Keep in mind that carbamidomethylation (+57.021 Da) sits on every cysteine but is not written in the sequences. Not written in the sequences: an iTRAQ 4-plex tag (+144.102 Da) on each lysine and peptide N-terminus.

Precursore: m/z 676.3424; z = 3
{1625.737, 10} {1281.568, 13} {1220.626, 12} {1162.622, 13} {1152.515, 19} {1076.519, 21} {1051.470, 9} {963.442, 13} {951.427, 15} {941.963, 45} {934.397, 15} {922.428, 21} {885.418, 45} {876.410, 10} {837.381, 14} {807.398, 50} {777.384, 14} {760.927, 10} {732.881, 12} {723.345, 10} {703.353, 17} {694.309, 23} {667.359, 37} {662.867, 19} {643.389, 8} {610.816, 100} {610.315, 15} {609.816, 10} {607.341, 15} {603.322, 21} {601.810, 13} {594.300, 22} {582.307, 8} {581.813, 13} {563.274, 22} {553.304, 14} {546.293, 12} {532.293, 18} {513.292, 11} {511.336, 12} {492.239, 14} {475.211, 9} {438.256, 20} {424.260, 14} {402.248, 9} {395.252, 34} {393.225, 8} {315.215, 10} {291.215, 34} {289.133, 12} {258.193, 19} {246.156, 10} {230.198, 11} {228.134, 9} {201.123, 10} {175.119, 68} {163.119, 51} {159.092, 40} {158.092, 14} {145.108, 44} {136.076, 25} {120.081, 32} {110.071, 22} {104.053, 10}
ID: LSEKETEDLMAWMR
Est. probability: 99%
PTMs: only the fixed ones
Calculated monoisotopic mass: 2026.0107 Da
Precursor mass error: -2.6 ppm
Share of listed intensity explained: 52%
Species: Mus musculus
Neutral mass: 2026.005 Da
What each peak is: 104.053 -> immonium M, 145.108 -> tag ion, 158.092 -> y1-NH3, 159.092 -> immonium W, 175.119 -> y1, 230.198 -> a1, 258.193 -> b1, 289.133 -> y2-NH3, 402.248 -> internal-EK, 438.256 -> b5^2+, 475.211 -> y3-NH3, 492.239 -> y3, 553.304 -> b7^2+, 563.274 -> y4, 601.810 -> b8-H2O^2+, 610.816 -> b8^2+, 667.359 -> b9^2+, 694.309 -> y5, 732.881 -> b10^2+, 777.384 -> y11^2+, 807.398 -> y6, 876.410 -> y13-H2O^2+, 885.418 -> y13^2+, 922.428 -> y7, 1051.470 -> y8, 1152.515 -> y9, 1220.626 -> b8, 1281.568 -> y10

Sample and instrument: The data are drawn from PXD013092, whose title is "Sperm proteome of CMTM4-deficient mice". Biological source: Mus musculus. Conditions of this sample: material: sperm; itraq mix: Cmtm4 knockout and wild type. The digest was prepared with trypsin. Instrument for these spectra: Q Exactive.